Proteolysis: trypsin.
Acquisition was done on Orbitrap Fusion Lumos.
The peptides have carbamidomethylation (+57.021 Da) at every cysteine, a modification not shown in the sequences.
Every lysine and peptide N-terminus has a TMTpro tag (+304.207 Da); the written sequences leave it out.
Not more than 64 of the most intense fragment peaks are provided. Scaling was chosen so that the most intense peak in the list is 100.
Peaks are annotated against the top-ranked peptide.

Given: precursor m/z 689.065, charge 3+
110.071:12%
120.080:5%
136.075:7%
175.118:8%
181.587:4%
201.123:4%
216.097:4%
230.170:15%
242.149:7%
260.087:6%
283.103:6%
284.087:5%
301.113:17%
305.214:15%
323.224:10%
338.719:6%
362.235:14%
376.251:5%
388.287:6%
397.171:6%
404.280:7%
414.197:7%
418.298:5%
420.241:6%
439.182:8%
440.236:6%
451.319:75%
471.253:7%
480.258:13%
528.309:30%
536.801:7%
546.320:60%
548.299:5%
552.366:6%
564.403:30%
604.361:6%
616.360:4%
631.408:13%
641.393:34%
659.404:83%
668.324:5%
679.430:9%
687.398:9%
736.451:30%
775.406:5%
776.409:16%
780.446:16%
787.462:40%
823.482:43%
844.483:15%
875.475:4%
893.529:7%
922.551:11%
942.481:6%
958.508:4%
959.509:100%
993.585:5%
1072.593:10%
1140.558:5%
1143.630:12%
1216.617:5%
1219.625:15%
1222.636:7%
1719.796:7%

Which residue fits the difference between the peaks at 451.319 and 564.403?
Subtraction gives 113.084, which matches the residue mass of leucine or isoleucine (L/I) (113.084).

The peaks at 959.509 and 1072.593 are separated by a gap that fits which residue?
Measured gap 113.084 versus residue mass 113.084: a match to leucine or isoleucine (L/I).

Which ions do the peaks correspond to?
451.319  y(1)
564.403  y(2)
679.430  y(3)
736.451  y(4)
823.482  y(5)
922.551  y(6)
993.585  y(7)
362.235  b(1)
546.320  b(3)
659.404  b(4)
787.462  b(5)
844.483  b(6)
959.509  b(7)
1072.593  b(8)
1143.630  b(9)
528.309  b(3)-H2O
641.393  b(4)-H2O
942.481  b(7)-NH3
631.408  a(4)
201.123  internal SL
242.149  internal LQ
260.087  internal SGD
301.113  internal QGD
414.197  internal LQGD
305.214  whole tag

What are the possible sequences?
GPSLQGDLAVSGDIK
Conf.: 99%
Likely also present: ALDDGVGNQLGALVHQR/3 at m/z 689.71, with y(1) 175.118, y(3) 440.236, b(3) 604.361, b(5) 776.409, y(7) 780.446, b(6) 875.475, y(8) 893.529